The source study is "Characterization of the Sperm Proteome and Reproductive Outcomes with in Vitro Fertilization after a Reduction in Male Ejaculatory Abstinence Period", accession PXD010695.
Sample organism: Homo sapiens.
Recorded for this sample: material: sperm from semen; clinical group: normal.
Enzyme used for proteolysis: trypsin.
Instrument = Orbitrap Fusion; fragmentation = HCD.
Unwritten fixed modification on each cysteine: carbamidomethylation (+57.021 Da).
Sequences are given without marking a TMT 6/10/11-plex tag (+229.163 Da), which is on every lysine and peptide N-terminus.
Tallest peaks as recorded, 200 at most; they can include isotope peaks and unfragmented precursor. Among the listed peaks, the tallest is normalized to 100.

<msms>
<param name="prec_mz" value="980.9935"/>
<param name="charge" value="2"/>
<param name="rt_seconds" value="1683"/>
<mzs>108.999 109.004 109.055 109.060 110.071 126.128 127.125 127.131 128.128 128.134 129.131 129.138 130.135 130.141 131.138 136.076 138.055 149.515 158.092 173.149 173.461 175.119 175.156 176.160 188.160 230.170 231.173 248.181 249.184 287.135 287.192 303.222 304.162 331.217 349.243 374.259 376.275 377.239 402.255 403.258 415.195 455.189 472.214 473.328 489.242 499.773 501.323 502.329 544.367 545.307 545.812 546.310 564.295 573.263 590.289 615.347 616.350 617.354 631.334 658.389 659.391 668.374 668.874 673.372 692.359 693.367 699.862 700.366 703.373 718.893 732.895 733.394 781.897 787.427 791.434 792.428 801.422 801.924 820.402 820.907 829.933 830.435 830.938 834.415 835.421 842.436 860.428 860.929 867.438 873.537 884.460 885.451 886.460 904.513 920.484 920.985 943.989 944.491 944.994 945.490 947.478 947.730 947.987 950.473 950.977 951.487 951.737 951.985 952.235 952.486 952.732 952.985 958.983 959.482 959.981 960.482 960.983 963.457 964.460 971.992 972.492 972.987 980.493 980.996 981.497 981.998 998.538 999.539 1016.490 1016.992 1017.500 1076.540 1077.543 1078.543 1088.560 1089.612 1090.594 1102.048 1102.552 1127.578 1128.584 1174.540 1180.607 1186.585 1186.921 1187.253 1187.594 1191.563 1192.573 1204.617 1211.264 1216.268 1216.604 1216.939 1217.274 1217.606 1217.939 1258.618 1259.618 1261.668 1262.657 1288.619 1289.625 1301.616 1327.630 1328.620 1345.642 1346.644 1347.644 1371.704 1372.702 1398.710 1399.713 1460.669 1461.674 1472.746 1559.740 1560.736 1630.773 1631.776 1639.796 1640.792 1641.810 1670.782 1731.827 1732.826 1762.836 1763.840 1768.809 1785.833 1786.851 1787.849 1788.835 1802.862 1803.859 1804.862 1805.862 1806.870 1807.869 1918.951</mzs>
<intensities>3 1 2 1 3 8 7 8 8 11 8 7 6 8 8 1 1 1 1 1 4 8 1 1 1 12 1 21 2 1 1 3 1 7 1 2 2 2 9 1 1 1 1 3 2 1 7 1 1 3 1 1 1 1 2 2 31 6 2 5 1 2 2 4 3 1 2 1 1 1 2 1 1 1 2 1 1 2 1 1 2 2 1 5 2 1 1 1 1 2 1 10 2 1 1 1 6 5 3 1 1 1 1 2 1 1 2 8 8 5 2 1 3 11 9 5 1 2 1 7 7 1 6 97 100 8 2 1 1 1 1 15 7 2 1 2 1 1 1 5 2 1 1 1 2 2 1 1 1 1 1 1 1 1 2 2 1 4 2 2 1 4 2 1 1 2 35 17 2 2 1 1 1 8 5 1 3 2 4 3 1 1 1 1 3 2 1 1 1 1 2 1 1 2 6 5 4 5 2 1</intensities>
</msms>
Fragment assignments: tag reporter = 126.128, tag reporter = 127.125, tag reporter = 127.131, tag reporter = 128.128, tag reporter = 128.134, tag reporter = 129.131, tag reporter = 129.138, tag reporter = 130.135, tag reporter = 130.141, tag reporter = 131.138, y_1-NH3 = 158.092, y_1 = 175.119, cleaved tag = 230.170, cleaved tag isotope = 231.173, y_2-NH3 = 287.135, a_1 = 303.222, y_2 = 304.162, b_1 = 331.217, a_2 = 374.259, b_2 = 402.255, b_2 isotope = 403.258, y_3-NH3 = 415.195, y_4-NH3 = 472.214, a_3 = 473.328, y_4 = 489.242, b_3 = 501.323, b_3 isotope = 502.329, y_5-NH3 = 573.263, y_5 = 590.289, b_4 = 616.350, b_4 isotope = 617.354, b_5 = 673.372, y_6 = 703.373, y_7 = 834.415, y_7 isotope = 835.421, b_7-H2O = 867.438, b_7 = 885.451, b_7 isotope = 886.460, y_8 = 963.457, y_8 isotope = 964.460, parent-H2O++ = 971.992, parent-H2O++ isotope = 972.492, parent-H2O++ 2nd isotope = 972.987, parent++ = 980.996, parent++ isotope = 981.497, parent++ 2nd isotope = 981.998, b_8 = 998.538, b_8 isotope = 999.539, y_9 = 1076.540, y_9 isotope = 1077.543, y_9 2nd isotope = 1078.543, b_9 = 1127.578, b_9 isotope = 1128.584, y_10-NH3 = 1174.540, y_10 = 1191.563, y_10 isotope = 1192.573, b_10 = 1258.618, b_10 isotope = 1259.618, y_11 = 1288.619, y_11 isotope = 1289.625, y_12-H2O = 1327.630, y_12-NH3 = 1328.620, y_12 = 1345.642, y_12 isotope = 1346.644, y_12 2nd isotope = 1347.644, b_11 = 1371.704, b_11 isotope = 1372.702, y_13 = 1460.669, y_13 isotope = 1461.674, b_12 = 1472.746, y_14 = 1559.740, y_14 isotope = 1560.736, y_15 = 1630.773, y_15 isotope = 1631.776
ID: TAVDGPDLEMLTGQER
Conf.: firm
PTMs: only the fixed ones | Chemical formula: C79[13C]4H138N21[15N]O30S | Calculated mass: 1959.9774 Da | Share of listed intensity explained: 68% | Backbone bonds with an ion: 14 of 15 | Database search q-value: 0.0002 | Residues whose order the peaks leave open: G13-Q14